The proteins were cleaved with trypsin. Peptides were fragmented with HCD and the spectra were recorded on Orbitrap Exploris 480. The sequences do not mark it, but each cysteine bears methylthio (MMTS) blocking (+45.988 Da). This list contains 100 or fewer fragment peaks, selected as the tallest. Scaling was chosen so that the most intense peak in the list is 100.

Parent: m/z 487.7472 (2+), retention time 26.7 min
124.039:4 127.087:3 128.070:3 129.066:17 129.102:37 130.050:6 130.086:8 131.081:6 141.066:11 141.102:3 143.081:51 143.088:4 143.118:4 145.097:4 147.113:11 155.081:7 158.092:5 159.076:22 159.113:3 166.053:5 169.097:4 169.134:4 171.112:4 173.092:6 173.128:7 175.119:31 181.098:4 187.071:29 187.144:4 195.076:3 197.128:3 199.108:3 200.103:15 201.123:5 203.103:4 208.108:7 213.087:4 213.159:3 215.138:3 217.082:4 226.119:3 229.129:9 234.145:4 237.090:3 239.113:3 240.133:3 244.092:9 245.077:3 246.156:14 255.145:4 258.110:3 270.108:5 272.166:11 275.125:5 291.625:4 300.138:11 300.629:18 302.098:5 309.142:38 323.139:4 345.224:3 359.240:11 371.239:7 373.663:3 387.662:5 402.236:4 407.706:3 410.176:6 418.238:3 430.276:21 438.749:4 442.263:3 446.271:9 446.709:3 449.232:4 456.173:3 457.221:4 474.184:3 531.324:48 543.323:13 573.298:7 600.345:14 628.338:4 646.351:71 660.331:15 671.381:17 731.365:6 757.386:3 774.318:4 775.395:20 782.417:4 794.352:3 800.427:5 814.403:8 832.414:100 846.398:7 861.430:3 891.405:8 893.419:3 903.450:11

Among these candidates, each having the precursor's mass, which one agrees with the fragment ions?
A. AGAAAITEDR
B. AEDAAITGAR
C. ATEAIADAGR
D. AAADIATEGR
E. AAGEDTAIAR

E: AAGEDTAIAR. The b and y ion matches total 5 for A, 3 for B, 3 for C, 5 for D and 11 for E.

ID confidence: 99%
Peak assignments: 129.066 internal-AG; 143.081 b2; 145.097 internal-TA-CO; 155.081 internal-TA-H2O; 158.092 y1-NH3; 159.076 internal-GE-CO; 173.092 internal-TA; 175.119 y1; 187.071 internal-GE; 200.103 b3; 217.082 internal-DT; 229.129 y2-NH3; 245.077 internal-ED; 246.156 y2; 258.110 internal-AGE; 302.098 internal-GED; 359.240 y3; 407.706 y8-H2O^2+; 430.276 y4; 531.324 y5; 628.338 y6-H2O; 646.351 y6; 757.386 y7-H2O; 775.395 y7; 814.403 y8-H2O; 832.414 y8; 903.450 y9